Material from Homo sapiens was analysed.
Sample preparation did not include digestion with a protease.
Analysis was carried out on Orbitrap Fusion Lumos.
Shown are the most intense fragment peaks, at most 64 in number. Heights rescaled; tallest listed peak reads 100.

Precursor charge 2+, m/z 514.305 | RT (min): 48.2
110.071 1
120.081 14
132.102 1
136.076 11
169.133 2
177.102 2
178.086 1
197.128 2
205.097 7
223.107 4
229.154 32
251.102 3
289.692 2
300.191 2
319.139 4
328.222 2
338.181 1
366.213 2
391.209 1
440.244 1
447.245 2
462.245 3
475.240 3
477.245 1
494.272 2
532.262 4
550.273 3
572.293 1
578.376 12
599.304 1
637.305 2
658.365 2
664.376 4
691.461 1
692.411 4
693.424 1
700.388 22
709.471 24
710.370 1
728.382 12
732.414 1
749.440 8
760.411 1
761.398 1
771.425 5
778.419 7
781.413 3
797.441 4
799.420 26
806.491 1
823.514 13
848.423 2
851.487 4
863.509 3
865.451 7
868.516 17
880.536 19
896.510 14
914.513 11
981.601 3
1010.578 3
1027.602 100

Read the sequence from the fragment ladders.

The neutral mass calculated from the precursor m/z 514.305 and charge 2+ is 1026.595 Da.

The y ions, taken from the C-terminus, build up from water plus a proton (19.018):
y1 132.102: +113.084 = L/I
y3 328.222: +196.120 = a gap that may be P + V (this step gives no order)
y? 709.471: +381.249 = a gap (residues unknown)
y? 823.514: +114.043 = N
y? 880.536: +57.022 = G
Interval from the last y ion to the full peptide (MH+): 147.07 = F

b series (read from the N-terminus; start 1.007, a proton):
b2 205.097: +204.090 = a gap that may be F + G (this step gives no order)
b3 319.139: +114.042 = N
b5 572.293: +253.154 = a gap that may be P + R (this step gives no order)
b6 700.388: +128.095 = K
b7 797.441: +97.053 = P
b8 896.510: +99.069 = V
Remainder from the last b ion to MH+ minus water: 113.08 = L/I

So far the sequence reads FGN<253.154>KPVL, with masses in place of the unread parts. I and L are not distinguished.

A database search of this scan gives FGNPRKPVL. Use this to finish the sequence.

PR weighs 253.154, for the gap of 253.154.
Its calculated mass is 1026.597 Da, and the precursor gives 1026.595.

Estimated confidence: 0.99
Annotated peaks: 120.081 [imm. F]; 132.102 [y1]; 177.102 [a2]; 205.097 [b2]; 319.139 [b3]; 328.222 [y3]; 440.244 [b8-NH3 2+]; 572.293 [b5]; 578.376 [int PRKPV]; 700.388 [b6]; 709.471 [y6]; 797.441 [b7]; 806.491 [y7-NH3]; 823.514 [y7]; 863.509 [y8-NH3]; 868.516 [a8]; 880.536 [y8]; 896.510 [b8]; 1027.602 [parent]